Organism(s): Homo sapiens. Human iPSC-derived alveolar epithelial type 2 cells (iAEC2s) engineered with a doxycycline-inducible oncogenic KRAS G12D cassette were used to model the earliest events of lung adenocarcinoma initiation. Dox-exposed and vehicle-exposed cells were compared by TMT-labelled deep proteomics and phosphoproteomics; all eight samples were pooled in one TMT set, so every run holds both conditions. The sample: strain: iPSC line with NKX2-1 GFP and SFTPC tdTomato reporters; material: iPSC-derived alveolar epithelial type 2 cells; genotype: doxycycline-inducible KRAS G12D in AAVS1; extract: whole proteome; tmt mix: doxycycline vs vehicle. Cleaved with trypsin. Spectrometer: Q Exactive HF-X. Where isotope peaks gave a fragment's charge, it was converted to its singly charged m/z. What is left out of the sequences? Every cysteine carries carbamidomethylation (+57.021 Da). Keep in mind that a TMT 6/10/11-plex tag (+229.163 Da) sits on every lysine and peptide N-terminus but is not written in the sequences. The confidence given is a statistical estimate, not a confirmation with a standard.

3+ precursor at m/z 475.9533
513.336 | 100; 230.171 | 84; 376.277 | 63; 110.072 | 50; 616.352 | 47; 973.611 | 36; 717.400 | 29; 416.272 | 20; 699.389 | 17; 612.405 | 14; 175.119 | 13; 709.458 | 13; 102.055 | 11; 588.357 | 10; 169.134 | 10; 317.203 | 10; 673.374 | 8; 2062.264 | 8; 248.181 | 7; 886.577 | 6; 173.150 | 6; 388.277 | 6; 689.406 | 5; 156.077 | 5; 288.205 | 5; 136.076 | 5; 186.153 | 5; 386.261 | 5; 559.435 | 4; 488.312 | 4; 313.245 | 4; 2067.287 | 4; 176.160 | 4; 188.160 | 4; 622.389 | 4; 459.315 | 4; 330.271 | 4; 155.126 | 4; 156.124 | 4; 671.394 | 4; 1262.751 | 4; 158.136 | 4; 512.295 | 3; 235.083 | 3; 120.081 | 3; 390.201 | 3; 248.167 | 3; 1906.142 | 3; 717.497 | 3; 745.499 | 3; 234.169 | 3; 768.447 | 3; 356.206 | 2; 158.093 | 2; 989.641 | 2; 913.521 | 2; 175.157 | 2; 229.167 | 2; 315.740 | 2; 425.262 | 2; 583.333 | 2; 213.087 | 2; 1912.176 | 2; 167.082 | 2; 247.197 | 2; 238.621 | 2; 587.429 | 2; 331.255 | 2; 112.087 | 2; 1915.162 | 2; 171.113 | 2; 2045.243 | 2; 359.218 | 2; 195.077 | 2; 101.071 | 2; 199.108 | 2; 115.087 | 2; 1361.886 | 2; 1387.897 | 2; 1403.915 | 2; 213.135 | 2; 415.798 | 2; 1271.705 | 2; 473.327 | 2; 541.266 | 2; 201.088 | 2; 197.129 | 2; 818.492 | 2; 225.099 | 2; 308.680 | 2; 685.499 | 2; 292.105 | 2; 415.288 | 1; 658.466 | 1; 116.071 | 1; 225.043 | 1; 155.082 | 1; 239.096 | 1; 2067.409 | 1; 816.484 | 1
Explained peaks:
m/z 376.277: y1
m/z 513.336: y2
m/z 612.405: y3
m/z 709.458: y4
m/z 317.203: b1
m/z 416.272: b2
m/z 616.352: b4
m/z 717.400: b5
m/z 913.521: b7
m/z 699.389: b5-H2O
m/z 388.277: a2
m/z 459.315: a3
m/z 588.357: a4
m/z 689.406: a5
m/z 169.134: int. PV-CO
m/z 171.113: int. VA
m/z 197.129: int. PV
m/z 199.108: int. TP
m/z 201.088: int. AE
m/z 102.055: imm E
m/z 110.072: imm H
m/z 230.171: intact tag
Peptide call: SVAETPVHK
Match confidence: very high
Chemical formula: C58[13C]8H110N14[15N]2O18; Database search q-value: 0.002; Protein: Treslin (TICRR, Q7Z2Z1); Position in protein: 965-973; Species: Homo sapiens; Observed mass: 1424.838 Da; Residues the ladder does not order: A3-E4